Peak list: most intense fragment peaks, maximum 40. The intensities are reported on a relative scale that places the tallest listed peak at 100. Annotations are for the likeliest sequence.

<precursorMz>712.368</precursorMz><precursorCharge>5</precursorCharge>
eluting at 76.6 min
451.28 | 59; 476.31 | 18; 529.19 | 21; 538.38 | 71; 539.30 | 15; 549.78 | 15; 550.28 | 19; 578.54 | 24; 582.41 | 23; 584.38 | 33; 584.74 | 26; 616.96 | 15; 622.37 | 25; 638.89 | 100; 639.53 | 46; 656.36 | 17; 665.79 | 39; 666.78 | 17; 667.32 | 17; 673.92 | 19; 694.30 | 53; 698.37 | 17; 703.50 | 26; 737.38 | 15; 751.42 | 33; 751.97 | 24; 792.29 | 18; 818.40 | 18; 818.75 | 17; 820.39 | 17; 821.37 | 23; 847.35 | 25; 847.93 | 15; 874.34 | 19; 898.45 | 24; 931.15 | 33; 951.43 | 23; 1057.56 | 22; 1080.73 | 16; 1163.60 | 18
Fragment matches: 451.28 = y1 +K(tmtpro); 538.38 = y2 +S; 667.32 = y3 +E; 820.39 = b5; 951.43 = b6 +M; 847.35 = b12++; 751.42 = y4-NH3; 539.30 = y2 iso1
Leading candidate: (tmtpro)-GEVTEMFSYEESNPK(tmtpro)DPAAVTESK(tmtpro) - 0.90
PTMs: a TMTpro tag on the N-terminus, a TMTpro tag on K15 and a TMTpro tag on K24
Intensity explained: 24%
Bonds covered: 6 of 23
Residues whose order the peaks leave open: G1-E5, F7-S12, N13-T21

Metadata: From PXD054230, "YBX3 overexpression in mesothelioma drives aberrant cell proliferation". Species of origin: Homo sapiens. Conditions of this sample: material: cultured cells; mixed conditions: mesothelioma patient-derived cell lines 7T, 8T, 13T and healthy primary control cells. Digestion enzyme: trypsin. Tandem mass spectra were obtained on Orbitrap Fusion Lumos by means of CID fragmentation. Fragment m/z values are accurate only to about 0.5.